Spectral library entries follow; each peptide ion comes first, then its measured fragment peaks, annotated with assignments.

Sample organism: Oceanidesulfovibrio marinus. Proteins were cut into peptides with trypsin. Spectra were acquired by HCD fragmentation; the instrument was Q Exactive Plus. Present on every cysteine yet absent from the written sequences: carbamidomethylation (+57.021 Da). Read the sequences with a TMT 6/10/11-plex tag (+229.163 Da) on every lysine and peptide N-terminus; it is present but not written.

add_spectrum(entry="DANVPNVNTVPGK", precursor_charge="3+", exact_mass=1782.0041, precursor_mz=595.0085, peak_list=[(102.055, 4), (110.071, 2), (120.081, 2), (133.043, 2), (159.076, 3), (175.119, 3), (184.108, 2, "PN-CO internal"), (187.071, 4), (198.087, 9, "NT-H2O internal"), (201.087, 3), (212.103, 20, "PN internal"), (214.118, 3, "NV internal"), (215.102, 2), (216.098, 5, "NT internal"), (218.059, 2), (230.170, 11, "tag ion"), (265.678, 19, "y3++"), (269.160, 2), (272.123, 2), (283.176, 3), (297.155, 5, "VNT-H2O internal"), (311.170, 5, "NVP internal"), (315.164, 2, "VNT internal"), (329.145, 2), (345.195, 2, "b1"), (355.069, 3), (357.067, 4), (363.702, 3), (376.275, 13, "y1"), (387.684, 2), (403.229, 2), (420.723, 3), (425.214, 4, "NVPN internal"), (433.297, 11, "y2"), (470.257, 5), (491.223, 2), (508.251, 7), (529.346, 3), (530.282, 11), (530.349, 100, "y3"), (560.286, 3), (562.328, 2), (562.828, 10), (568.797, 10), (577.803, 5), (601.351, 7, "a4"), (628.342, 2), (629.345, 51, "b4"), (629.413, 3, "y4"), (660.319, 4), (717.338, 3), (730.464, 2, "y5"), (756.350, 2), (774.361, 11), (840.440, 18, "b6"), (844.508, 2, "y6"), (845.433, 2), (873.429, 2), (911.511, 2, "a7"), (939.509, 8, "b7"), (988.456, 6), (1030.522, 2), (1031.518, 3), (1136.590, 3, "b9-H2O")])
Match confidence: confident

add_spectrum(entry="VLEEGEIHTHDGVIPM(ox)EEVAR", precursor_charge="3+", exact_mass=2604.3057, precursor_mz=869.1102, peak_list=[(110.071, 46, "imm(H)"), (175.119, 13, "y1"), (230.170, 16, "tag ion"), (239.114, 11, "HT internal"), (248.180, 5), (253.093, 6, "HD internal"), (301.243, 5, "a1"), (329.238, 14, "b1"), (345.224, 10, "y3"), (376.275, 7), (442.322, 6, "b2"), (474.267, 6, "y4"), (522.267, 5), (554.813, 6), (568.810, 24, "b8++"), (571.363, 7, "b3"), (596.331, 4), (597.322, 6), (599.292, 8), (610.331, 12, "b9-H2O++"), (619.335, 25, "b9++"), (652.833, 5, "y12-CH4SO++"), (653.334, 6, "y12-CH4SO++ M+1"), (664.861, 5), (665.362, 6), (673.869, 8), (678.861, 9, "b10-H2O++"), (684.833, 11, "y12++"), (687.865, 9, "b10++"), (700.408, 7, "b4"), (703.357, 6, "y13-CH4SO++"), (735.356, 9, "y13++"), (736.371, 10, "b11-H2O++"), (745.378, 40, "b11++"), (762.434, 7), (771.887, 6, "y14-CH4SO++"), (773.890, 13, "b12++"), (783.400, 33, "y7-CH4SO"), (803.890, 8, "y14++"), (809.424, 20), (814.416, 6, "b13-H2O++"), (823.423, 34, "b13++"), (828.433, 7, "y15-CH4SO++"), (837.432, 5), (841.773, 33), (847.396, 36, "y7"), (847.776, 100, "prec-CH4SO+++"), (860.427, 7, "y15++"), (862.757, 6), (863.105, 24, "prec-H2O+++"), (879.965, 33, "b14++"), (886.472, 39, "b6"), (896.482, 13, "y8-CH4SO"), (960.482, 12, "y8"), (999.557, 34, "b7"), (1052.574, 17, "y10-CH4SO"), (1116.571, 18, "y10"), (1136.612, 11, "b8"), (1167.600, 12, "y11-CH4SO"), (1231.598, 11, "y11"), (1237.661, 5, "b9"), (1304.656, 10, "y12-CH4SO"), (1368.653, 7, "y12"), (1405.700, 6, "y13-CH4SO")])
Match confidence: confident

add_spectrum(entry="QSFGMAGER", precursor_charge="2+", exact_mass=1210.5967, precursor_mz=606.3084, peak_list=[(102.055, 7, "imm(E)"), (104.053, 7, "imm(M)"), (110.072, 7), (112.087, 10, "imm(R-NH3)"), (115.087, 5), (116.071, 6), (151.572, 9), (151.580, 8), (151.697, 4), (151.705, 4), (157.109, 4, "y1-H2O"), (158.092, 22, "y1-NH3"), (173.150, 5), (175.119, 100, "y1"), (175.156, 5), (176.160, 6), (187.071, 9, "GE internal"), (188.160, 4), (220.302, 7), (230.170, 56, "tag ion"), (247.197, 4), (248.181, 6), (258.109, 4, "AGE internal"), (269.124, 8), (287.135, 7, "y2-NH3"), (302.080, 4), (326.146, 10), (330.234, 21, "a1"), (344.157, 20, "y3-NH3"), (358.229, 43, "b1"), (361.183, 4, "y3"), (376.276, 11), (413.113, 8), (415.194, 10, "y4-NH3"), (426.218, 3), (432.221, 6, "y4"), (445.261, 15, "b2"), (552.306, 10), (564.335, 4, "a3"), (572.864, 12), (573.863, 19), (574.326, 6), (574.816, 30), (585.295, 9), (591.300, 4), (592.329, 9, "b3"), (597.302, 25, "prec-H2O++"), (620.282, 10, "y6"), (649.350, 20, "b4"), (752.398, 7, "a5"), (767.351, 9, "y7"), (780.390, 30, "b5"), (781.383, 6), (851.429, 21, "b6"), (854.383, 35, "y8"), (908.450, 16, "b7"), (982.442, 13), (1009.500, 8, "a8"), (1036.458, 4), (1037.491, 20, "b8"), (1039.463, 3), (1053.478, 34), (1054.481, 46), (1057.487, 32)])
Match confidence: confident

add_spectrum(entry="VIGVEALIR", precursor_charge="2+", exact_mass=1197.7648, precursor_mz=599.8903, peak_list=[(110.071, 11), (112.087, 7, "imm(R-NH3)"), (120.081, 34), (136.076, 15), (149.968, 8), (158.092, 11, "y1-NH3"), (159.091, 10), (171.112, 11), (175.119, 100, "y1"), (197.128, 7), (201.123, 9), (209.128, 8), (211.144, 7), (217.133, 17), (220.219, 14), (230.170, 91, "tag ion"), (233.128, 7), (245.128, 14), (248.181, 15), (271.176, 16, "y2-NH3"), (276.100, 9), (276.178, 7), (301.243, 36, "a1"), (316.202, 7), (324.704, 19), (329.238, 59, "b1"), (343.254, 8), (345.198, 7), (364.230, 8), (376.275, 30), (384.240, 31), (398.239, 59), (399.749, 10), (404.212, 8), (433.297, 9), (433.776, 14), (438.266, 16), (442.322, 21, "b2"), (447.773, 13), (472.323, 35, "y4"), (480.282, 7), (490.318, 20), (498.291, 10), (499.344, 9, "b3"), (505.319, 7), (551.350, 40), (575.371, 9), (590.305, 7), (590.884, 8, "prec-H2O++"), (591.366, 9), (593.374, 9), (606.368, 9), (727.454, 32, "b5"), (757.457, 29, "y7"), (795.469, 8), (798.492, 36, "b6"), (806.414, 8), (807.414, 8), (870.541, 43, "y8"), (911.576, 39, "b7"), (969.608, 13), (1024.656, 10, "b8"), (1040.645, 31), (1041.648, 35)])
Match confidence: confident